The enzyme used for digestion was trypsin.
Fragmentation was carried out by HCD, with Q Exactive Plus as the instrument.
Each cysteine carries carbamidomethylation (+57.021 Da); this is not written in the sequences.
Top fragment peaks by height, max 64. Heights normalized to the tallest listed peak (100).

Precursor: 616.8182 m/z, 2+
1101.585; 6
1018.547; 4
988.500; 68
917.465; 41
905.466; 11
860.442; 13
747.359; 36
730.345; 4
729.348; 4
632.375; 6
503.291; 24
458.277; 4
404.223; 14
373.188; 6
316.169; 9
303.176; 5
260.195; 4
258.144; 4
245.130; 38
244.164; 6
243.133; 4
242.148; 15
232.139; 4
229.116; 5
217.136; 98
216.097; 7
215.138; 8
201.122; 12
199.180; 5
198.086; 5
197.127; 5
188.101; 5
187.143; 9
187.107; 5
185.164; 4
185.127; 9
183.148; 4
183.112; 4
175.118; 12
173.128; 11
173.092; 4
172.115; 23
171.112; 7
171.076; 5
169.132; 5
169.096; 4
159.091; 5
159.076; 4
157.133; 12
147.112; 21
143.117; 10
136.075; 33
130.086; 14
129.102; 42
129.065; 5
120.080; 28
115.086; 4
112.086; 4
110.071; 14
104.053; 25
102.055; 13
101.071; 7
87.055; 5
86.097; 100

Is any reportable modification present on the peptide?
None.

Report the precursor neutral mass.
1231.622 Da; that is (m/z − 1.00728) times 2.

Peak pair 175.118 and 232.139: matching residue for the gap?
The gap amounts to 57.021; the matching residue is glycine (G) at residue mass 57.021.

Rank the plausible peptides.
MLAGLEDVTAGR
How sure: confident, 99%
Could also be: none found

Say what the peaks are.
ion	m/z
immonium L/I	86.097
a(2)+	217.136
y(10)+	988.500
y(9)+	917.465
b(2)+	245.130
y(7)+	747.359
immonium M	104.053
y(5)+	503.291
int(LAG)	242.148
y(4)+	404.223
y(8)+	860.442
immonium E	102.055
int(LA-CO)	157.133
y(1)+	175.118
int(VT)	201.122
int(VT-CO)	173.128
int(GL-CO)	143.117
b(3)+	316.169
int(LA)	185.127
int(LE-CO)	215.138
int(GL)	171.112
int(AG-CO)	101.071
b(4)+	373.188
y(11)+	1101.585
int(AG)	129.065
y(3)+	303.176
b(7)+	730.345
y(2)+	232.139
y(7)-H2O+	729.348
int(VT-H2O)	183.112
immonium R-NH3	112.086
int(LE)	243.133
int(TA)	173.092